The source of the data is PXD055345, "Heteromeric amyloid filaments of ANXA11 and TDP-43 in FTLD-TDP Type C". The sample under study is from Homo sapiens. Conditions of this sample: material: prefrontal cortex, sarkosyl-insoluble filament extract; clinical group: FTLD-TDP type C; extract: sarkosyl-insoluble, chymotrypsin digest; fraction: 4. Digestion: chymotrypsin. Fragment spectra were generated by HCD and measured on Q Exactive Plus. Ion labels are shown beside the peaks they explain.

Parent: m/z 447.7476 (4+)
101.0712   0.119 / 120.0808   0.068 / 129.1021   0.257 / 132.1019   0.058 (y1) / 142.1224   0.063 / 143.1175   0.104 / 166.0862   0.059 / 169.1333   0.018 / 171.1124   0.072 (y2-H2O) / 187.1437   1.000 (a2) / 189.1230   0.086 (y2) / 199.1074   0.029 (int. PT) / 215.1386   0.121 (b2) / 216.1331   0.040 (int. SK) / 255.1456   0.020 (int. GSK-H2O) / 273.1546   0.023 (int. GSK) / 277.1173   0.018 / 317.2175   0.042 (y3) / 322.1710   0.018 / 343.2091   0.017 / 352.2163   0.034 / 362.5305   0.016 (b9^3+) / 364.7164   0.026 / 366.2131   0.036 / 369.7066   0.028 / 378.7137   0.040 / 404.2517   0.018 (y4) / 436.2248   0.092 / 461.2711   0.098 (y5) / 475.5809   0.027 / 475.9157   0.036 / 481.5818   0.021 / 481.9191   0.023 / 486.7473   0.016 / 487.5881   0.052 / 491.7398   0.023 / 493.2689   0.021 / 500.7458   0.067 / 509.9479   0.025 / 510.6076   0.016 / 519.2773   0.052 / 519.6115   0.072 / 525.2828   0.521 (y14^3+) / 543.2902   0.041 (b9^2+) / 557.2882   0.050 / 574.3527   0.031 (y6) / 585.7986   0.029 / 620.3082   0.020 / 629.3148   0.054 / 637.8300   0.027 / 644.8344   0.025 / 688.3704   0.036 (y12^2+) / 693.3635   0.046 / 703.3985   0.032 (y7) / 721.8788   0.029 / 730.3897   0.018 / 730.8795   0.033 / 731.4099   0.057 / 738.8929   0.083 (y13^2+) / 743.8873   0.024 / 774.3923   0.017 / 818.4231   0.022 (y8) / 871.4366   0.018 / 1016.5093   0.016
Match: TIPTC[Carbamidomethyl]RKLDELGSKGL
How sure: near certain, 99%
Other candidates: -
Formula: C76H134N22O25S
Monoisotopic mass: 1786.9611 Da
Precursor mass error: +0.1 ppm
Protein: Claudin-11 (CLDN11, O75508)
Protein positions: 37-52
Taxon: Homo sapiens
Observed mass: 1786.961 Da
Order not shown by the fragments: T1-I2, C5-L8